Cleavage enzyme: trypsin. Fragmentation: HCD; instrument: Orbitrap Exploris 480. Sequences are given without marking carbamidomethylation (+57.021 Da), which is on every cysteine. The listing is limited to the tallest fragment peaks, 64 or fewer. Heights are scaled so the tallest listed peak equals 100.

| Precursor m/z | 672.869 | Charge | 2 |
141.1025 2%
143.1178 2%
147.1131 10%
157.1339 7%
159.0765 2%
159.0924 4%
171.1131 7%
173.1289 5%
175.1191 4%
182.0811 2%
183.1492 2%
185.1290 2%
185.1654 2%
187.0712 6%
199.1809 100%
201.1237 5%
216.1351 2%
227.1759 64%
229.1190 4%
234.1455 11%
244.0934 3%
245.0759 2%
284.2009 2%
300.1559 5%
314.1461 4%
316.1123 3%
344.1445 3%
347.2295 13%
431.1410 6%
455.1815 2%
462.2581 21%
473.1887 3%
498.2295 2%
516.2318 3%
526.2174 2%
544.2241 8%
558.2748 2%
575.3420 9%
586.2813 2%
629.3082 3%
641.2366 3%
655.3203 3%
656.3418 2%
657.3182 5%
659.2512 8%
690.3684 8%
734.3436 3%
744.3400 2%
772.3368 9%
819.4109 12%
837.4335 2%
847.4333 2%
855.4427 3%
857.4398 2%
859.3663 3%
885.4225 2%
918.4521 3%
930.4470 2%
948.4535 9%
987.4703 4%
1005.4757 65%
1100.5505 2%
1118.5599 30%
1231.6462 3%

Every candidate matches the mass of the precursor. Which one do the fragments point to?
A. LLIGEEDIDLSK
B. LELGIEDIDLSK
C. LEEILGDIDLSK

A = LLIGEEDIDLSK. b and y ions that find a matching peak: 12 for A, 8 for B and 7 for C.

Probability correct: 99%
Fragment matches: 147.1131 -> y1+; 234.1455 -> y2+; 347.2295 -> y3+; 462.2581 -> y4+; 575.3420 -> y5+; 690.3684 -> y6+; 819.4109 -> y7+; 948.4535 -> y8+; 1005.4757 -> y9+; 1118.5599 -> y10+; 1231.6462 -> y11+; 227.1759 -> b2+; 216.1351 -> y2-H2O+; 930.4470 -> y8-H2O+; 987.4703 -> y9-H2O+; 1100.5505 -> y10-H2O+; 199.1809 -> a2+; 143.1178 -> internal IG-CO; 159.0765 -> internal GE-CO; 171.1131 -> internal IG; 173.1289 -> internal LS-CO; 187.0712 -> internal GE; 201.1237 -> internal LS; 229.1190 -> internal DI; 245.0759 -> internal ED; 300.1559 -> internal IGE; 316.1123 -> internal GEE; 344.1445 -> internal DID; 431.1410 -> internal GEED; 473.1887 -> internal EDID